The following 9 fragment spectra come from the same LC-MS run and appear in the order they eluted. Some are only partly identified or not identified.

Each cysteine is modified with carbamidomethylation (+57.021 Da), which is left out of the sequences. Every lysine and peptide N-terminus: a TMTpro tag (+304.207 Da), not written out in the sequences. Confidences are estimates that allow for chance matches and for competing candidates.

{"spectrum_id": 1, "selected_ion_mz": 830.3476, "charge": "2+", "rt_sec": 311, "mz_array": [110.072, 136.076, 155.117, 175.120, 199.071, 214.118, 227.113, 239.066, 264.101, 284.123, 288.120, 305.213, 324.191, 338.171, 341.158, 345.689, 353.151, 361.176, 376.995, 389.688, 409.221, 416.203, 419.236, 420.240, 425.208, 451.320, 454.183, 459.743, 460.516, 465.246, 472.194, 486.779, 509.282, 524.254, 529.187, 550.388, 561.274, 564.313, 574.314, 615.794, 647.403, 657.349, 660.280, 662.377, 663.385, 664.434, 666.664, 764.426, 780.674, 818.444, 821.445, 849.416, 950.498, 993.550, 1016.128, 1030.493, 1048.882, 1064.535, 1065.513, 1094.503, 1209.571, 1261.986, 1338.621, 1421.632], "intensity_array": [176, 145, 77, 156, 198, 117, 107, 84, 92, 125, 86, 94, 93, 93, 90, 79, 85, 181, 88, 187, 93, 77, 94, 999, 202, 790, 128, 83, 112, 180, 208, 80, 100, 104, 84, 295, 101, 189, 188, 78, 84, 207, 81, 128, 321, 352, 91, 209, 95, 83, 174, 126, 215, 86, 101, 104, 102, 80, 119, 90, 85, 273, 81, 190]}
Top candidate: DPGM(ox)GAMGGMGGGMGG
Confidence in the match: 80%
Next best: another sequence or form - 20%
Measured neutral mass: 1658.681 Da
Labelled peaks: y3 (264.101), b1 (420.240), b3 (574.314), b6 (849.416), b4-CH4SO (657.349), b9-CH4SO (1030.493), tag ion (305.213)

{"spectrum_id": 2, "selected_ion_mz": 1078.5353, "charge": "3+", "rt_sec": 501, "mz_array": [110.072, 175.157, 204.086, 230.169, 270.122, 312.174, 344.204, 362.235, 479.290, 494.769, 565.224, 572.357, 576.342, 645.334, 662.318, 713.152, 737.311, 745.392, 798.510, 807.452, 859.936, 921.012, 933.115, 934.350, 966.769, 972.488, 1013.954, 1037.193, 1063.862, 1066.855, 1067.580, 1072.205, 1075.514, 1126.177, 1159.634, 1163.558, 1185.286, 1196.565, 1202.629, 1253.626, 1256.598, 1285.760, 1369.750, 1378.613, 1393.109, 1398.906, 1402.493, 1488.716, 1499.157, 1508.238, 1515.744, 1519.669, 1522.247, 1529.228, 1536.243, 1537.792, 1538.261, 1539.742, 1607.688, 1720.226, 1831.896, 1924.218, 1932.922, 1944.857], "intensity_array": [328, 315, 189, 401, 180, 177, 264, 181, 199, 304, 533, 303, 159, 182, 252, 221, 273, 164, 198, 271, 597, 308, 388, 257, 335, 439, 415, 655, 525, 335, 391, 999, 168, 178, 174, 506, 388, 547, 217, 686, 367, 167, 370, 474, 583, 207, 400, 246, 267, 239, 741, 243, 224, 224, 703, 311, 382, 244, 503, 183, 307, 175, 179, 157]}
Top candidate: none found
Measured neutral mass: 3232.584 Da

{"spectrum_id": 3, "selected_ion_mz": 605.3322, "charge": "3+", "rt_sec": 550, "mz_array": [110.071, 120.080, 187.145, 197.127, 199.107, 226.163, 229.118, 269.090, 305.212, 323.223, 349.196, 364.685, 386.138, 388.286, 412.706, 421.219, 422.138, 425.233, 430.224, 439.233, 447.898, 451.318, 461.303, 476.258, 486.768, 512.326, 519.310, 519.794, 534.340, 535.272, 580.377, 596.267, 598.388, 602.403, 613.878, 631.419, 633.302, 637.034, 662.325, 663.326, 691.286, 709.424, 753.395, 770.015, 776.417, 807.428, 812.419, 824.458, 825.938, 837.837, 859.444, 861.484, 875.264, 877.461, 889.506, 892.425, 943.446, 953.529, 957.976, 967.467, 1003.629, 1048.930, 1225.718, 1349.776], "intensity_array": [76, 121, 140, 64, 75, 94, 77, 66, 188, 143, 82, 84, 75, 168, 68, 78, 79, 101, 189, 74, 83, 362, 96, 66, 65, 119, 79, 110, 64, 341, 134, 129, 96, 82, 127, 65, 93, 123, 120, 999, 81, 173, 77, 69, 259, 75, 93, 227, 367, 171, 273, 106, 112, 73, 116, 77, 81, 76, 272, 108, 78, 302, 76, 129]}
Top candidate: DDQITLDE(-h2o)FK
Confidence in the match: 70%
Next best: DDQITLD(-h2o)EFK - 15%; another sequence or form - 15%
Measured neutral mass: 1812.975 Da
Labelled peaks for the first candidate: y1 (451.318), y1 2+ (226.163), y2 (598.388), y3 (709.424), y4 (824.458), y6 2+ (519.794), b2 (535.272), b3 (663.326), b4 (776.417), b5 (877.461), y2-H2O (580.377), y4-NH3 (807.428), b5-H2O (859.444), imm F (120.080), tag ion (305.212)

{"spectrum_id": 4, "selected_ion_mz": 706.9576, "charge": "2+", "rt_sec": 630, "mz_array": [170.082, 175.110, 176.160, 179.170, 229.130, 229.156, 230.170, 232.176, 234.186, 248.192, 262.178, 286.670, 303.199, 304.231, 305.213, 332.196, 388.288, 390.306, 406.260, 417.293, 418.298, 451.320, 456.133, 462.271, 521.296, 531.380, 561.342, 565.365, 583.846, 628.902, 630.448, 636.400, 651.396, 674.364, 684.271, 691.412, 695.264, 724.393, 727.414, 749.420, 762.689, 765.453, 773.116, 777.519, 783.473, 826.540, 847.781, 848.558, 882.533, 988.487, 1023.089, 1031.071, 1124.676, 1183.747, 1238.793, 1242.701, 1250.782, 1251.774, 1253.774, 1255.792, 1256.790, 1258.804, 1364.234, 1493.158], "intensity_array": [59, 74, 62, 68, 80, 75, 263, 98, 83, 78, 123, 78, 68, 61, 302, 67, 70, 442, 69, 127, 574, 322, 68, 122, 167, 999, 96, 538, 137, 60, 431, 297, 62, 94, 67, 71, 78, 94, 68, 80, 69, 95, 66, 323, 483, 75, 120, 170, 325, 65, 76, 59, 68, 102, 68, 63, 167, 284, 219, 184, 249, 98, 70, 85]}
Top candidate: LLVFANK
Confidence in the match: 90%
Next best: LIVFANK - 5%
PTMs: only the fixed ones; Error: -2.9 ppm; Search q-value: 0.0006; Measured neutral mass: 1411.901 Da; Order not shown by the fragments: none
Labelled peaks for the first candidate: y1 (451.320), y2 (565.365), y3 (636.400), y4 (783.473), y5 (882.533), b1 (418.298), b2 (531.380), b3 (630.448), b4 (777.519), b5 (848.558), y4-H2O (765.453), a1 (390.306), tag ion (305.213)

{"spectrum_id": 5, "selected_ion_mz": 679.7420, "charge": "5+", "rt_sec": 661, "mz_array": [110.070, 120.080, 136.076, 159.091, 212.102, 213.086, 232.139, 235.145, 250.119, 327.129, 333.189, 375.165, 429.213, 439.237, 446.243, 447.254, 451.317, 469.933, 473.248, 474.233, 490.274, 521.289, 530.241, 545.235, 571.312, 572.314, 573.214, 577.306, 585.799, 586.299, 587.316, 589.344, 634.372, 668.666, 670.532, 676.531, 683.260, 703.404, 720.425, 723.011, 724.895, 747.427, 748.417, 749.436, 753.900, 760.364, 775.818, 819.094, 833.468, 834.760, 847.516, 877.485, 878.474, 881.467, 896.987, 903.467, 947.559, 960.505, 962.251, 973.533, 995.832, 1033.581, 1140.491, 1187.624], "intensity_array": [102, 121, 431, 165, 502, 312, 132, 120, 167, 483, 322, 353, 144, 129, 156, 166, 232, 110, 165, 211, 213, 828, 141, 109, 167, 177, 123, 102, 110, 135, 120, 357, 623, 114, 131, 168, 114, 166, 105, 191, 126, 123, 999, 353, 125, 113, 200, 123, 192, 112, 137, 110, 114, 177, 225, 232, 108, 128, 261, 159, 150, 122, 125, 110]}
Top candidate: TDLNPDNLQGGDDLDPN(deam)YVLSSRVRTGR selected as M+2
Confidence in the match: 45%
Next best: TDLNPDNLQ(deam)GGDDLDPNYVLSSRVRTGR selected as M+2 - 20%; TDLNPDNLQGGDDLDPNYVLSSRVRTGR selected as M+3 - 10%; another sequence or form - 25%
Measured neutral mass: 3393.674 Da (M+2 peak)
Labelled peaks for the first candidate: y2 (232.139), y3 (333.189), b2 (521.289), b3 (634.372), b4 (748.417), b6 (960.505), b8 (1187.624), a4 (720.425), int(NPD) (327.129), imm Y (136.076)

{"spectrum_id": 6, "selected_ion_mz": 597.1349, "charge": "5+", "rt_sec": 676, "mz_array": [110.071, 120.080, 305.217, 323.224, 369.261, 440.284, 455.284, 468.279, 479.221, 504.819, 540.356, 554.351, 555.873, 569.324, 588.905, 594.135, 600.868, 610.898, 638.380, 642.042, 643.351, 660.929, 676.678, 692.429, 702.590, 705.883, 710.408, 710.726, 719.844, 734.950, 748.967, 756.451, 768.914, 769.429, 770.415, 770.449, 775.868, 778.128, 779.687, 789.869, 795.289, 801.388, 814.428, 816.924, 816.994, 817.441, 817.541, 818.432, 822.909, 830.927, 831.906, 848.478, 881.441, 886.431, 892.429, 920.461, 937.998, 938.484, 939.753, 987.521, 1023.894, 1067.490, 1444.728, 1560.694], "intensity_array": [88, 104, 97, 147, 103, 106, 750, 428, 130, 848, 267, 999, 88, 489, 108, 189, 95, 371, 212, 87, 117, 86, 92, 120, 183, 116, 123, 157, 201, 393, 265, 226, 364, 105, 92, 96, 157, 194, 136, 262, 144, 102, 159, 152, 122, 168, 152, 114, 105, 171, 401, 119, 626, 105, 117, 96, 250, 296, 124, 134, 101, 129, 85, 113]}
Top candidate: KGDVVIVLT(-h2o)GWRPGSGFTNTMR
Confidence in the match: 35%
Next best: another sequence or form - 65%
Measured neutral mass: 2980.638 Da
Labelled peaks: y10 (1067.490), y15 2+ (831.906), y16 2+ (881.441), y18 2+ (987.521), b1 2+ (369.261), b3 2+ (455.284), b4 2+ (504.819), b5 2+ (554.351), b6 2+ (610.898), y15-H2O 2+ (822.909), imm F (120.080)

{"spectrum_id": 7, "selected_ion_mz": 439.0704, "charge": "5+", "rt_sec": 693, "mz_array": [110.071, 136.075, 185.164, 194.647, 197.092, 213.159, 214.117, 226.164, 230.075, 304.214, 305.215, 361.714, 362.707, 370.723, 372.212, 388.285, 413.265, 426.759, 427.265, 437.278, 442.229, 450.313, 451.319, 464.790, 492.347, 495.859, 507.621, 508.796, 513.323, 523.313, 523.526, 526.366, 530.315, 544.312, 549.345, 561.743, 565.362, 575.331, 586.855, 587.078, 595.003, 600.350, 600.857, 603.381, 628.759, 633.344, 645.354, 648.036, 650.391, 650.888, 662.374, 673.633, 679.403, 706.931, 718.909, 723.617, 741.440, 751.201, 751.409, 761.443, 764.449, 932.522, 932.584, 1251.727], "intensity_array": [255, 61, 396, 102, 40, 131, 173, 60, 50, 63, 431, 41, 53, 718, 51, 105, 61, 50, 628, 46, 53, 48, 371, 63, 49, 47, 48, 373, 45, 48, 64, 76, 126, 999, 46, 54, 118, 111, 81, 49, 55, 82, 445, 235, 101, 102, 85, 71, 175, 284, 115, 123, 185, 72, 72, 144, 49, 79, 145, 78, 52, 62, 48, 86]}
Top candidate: GLQHLYALVLVNNK selected as M+1
Confidence in the match: 99%
PTMs: only the fixed ones; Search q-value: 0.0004; Measured neutral mass: 2190.316 Da (M+1 peak); Order not shown by the fragments: G1-Q3
Labelled peaks: y1 (451.319), y1 2+ (226.164), y2 (565.362), y3 (679.403), b3 (603.381), b4 2+ (370.723), b5 2+ (427.265), b6 2+ (508.796), b7 2+ (544.312), b8 2+ (600.857), b9 2+ (650.391), b10 2+ (706.931), y3-NH3 (662.374), y4-NH3 (761.443), b4-H2O 2+ (361.714), int(LV-CO) (185.164), int(LV) (213.159), int(VN) (214.117), imm H (110.071), imm Y (136.075), tag ion (305.215), b9 2+ 13C (650.888)

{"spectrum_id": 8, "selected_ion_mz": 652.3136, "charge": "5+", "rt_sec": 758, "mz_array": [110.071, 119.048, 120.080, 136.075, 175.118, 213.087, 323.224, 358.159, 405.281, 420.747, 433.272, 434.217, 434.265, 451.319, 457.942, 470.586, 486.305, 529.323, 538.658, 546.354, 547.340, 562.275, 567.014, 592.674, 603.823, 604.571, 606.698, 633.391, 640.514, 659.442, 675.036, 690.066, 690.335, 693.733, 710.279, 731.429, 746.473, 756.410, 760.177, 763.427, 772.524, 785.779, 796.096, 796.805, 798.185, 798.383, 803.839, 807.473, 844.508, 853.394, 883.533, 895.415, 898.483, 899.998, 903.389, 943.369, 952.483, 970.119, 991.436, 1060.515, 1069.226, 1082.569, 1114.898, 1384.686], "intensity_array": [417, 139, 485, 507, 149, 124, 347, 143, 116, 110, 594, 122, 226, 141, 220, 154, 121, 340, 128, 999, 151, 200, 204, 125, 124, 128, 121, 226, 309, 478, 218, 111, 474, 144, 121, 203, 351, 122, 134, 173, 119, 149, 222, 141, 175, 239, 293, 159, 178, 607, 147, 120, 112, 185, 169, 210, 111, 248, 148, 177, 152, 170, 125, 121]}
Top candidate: QLIIEDPYYGNDSDFETVYQQCVR selected as M+1
Confidence in the match: 90%
PTMs: only the fixed ones; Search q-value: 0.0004; Measured neutral mass: 3256.532 Da (M+1 peak); Order not shown by the fragments: E5-V18, C22-V23
Labelled peaks: y1 (175.118), y3 (434.217), y4 (562.275), y5 (690.335), y6 (853.394), b1 (433.272), b2 (546.354), b3 (659.442), b4 (772.524), b2-NH3 (529.323), a1 (405.281), int(IED) (358.159), int(PYYGND) (710.279), imm F (120.080), imm Y (136.075)

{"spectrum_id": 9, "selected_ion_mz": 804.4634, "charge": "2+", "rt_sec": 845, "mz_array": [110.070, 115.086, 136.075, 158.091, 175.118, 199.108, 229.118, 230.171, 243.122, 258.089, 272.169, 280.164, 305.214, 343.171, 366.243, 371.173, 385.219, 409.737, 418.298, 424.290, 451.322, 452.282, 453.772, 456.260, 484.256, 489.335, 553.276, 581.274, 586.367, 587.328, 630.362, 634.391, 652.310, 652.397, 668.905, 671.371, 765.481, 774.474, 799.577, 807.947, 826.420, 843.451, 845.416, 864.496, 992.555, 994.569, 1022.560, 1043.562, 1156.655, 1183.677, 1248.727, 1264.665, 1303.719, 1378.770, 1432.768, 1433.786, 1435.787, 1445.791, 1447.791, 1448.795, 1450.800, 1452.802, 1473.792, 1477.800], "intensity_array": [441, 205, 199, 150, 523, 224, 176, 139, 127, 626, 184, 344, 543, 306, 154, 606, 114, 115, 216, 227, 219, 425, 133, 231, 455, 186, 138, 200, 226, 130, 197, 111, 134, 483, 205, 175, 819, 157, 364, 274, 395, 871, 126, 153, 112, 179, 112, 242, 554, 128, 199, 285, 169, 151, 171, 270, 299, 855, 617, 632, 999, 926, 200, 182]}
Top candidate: FLSLPCILNAR
Confidence in the match: 99%
PTMs: only the fixed ones; Error: -4.2 ppm; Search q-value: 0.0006; Measured neutral mass: 1606.912 Da; Order not shown by the fragments: P5-C6, N9-A10
Labelled peaks: y1 (175.118), y5 (586.367), y7 (843.451), y9 (1043.562), y10 (1156.655), b1 (452.282), b3 (652.397), b4 (765.481), b6 (1022.560), b8 (1248.727), b10 (1433.786), y1-NH3 (158.091), y3-NH3 (343.171), y4-NH3 (456.260), y7-NH3 (826.420), b3-H2O (634.391), a1 (424.290), a6 (994.569), int(LPC) (371.173), int(LPCI) (484.256), tag ion (305.214)

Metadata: organism=Homo sapiens. Conditions of this sample: run type: fraction series; material: spinal cord tissue; extract: high-pH reversed-phase peptide fraction; fraction: 54. Enzymatic digestion was performed using trypsin. For these measurements the instrument was Orbitrap Astral and fragmentation was done by HCD.